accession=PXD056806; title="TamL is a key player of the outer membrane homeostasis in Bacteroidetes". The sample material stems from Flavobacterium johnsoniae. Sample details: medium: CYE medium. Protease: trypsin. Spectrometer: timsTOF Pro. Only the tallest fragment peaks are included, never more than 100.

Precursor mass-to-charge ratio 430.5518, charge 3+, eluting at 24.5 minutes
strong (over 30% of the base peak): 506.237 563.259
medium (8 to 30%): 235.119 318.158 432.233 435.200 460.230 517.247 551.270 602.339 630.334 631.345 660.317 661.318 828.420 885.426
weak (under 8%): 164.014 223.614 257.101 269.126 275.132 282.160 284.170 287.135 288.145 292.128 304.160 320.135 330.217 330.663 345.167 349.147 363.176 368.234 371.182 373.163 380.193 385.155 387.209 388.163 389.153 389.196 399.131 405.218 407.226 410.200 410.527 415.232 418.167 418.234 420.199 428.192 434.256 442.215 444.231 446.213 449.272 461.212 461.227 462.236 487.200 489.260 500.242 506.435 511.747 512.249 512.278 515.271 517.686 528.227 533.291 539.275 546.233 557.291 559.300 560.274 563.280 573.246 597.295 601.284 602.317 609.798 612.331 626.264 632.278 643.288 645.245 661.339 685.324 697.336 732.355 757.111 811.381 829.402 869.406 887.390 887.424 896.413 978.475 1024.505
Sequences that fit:
- GIPHGPAPGAMER (0.99)
Calculated monoisotopic mass: 1288.6346 Da | Precursor error: -0.8 ppm | Explained intensity: 53% | Measured neutral mass: 1288.634 Da
Identified fragments:
563.259  y5
506.237  y4
885.426  y9
235.119  internal-PH
602.339  a7
660.317  y6
828.420  y8
630.334  b7
435.200  y3
460.230  internal-PHGPA
551.270  y11-H2O 2+
304.160  y2
444.231  b5-H2O
363.176  internal-HGPA
330.663  y6 2+
387.209  b4-H2O
559.300  b6
643.288  y6-NH3
405.218  b4
287.135  y2-NH3
511.747  y10 2+
546.233  y5-NH3
560.274  y11 2+
389.196  internal-PHGP
811.381  y8-NH3
389.153  internal-GAME
612.331  b7-H2O